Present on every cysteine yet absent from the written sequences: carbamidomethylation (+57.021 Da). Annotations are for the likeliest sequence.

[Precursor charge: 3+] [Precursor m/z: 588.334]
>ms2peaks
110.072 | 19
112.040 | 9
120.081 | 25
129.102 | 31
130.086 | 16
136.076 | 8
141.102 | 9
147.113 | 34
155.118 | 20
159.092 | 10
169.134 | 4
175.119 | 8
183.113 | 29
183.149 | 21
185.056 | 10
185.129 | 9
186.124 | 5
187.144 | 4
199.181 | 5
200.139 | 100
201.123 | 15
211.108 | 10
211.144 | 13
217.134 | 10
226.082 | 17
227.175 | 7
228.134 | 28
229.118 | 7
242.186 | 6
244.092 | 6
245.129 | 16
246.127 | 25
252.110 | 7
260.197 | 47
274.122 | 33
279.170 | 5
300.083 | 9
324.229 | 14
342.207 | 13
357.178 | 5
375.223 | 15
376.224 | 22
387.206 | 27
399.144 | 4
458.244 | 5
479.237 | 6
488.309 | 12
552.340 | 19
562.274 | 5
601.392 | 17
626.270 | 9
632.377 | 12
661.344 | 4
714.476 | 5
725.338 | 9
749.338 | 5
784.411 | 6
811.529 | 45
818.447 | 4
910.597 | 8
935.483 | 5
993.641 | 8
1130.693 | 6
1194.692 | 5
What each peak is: 110.072 immonium H | 129.102 y1-H2O | 130.086 y1-NH3 | 147.113 y1 | 200.139 a2 | 211.108 b2-NH3 | 228.134 b2 | 242.186 y2-H2O | 260.197 y2 | 324.229 internal PIL | 375.223 y3 | 399.144 internal NHM[Oxidation] | 479.237 internal NINH | 488.309 y4 | 552.340 internal PILLD | 601.392 y5 | 714.476 y6 | 811.529 y7 | 910.597 y8 | 993.641 y9-CH4SO | 1130.693 y10-CH4SO | 1194.692 y10
Best candidate: NLNINHM[Oxidation]VPILLDLK
Conf.: 0.99
Close rivals: none
Molecular formula: C79H135N21O22S
Calculated monoisotopic mass: 1761.9811 Da
Bonds covered: 10 of 14
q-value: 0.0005
Stretches of unproven order: N1-L2, N3-N5, H6-M7

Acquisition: The study's record names Spodoptera frugiperda and Trichoplusia ni. Recorded for this sample: strain: Sf21; material: cells; extract: tryptic peptides, high pH reversed-phase prefractionated; method: MaxQuant Andromeda peak list, HCD FTMS. The digestion used trypsin. The peak lists were processed by MaxQuant, which moves fragments of known charge to their 1+ m/z.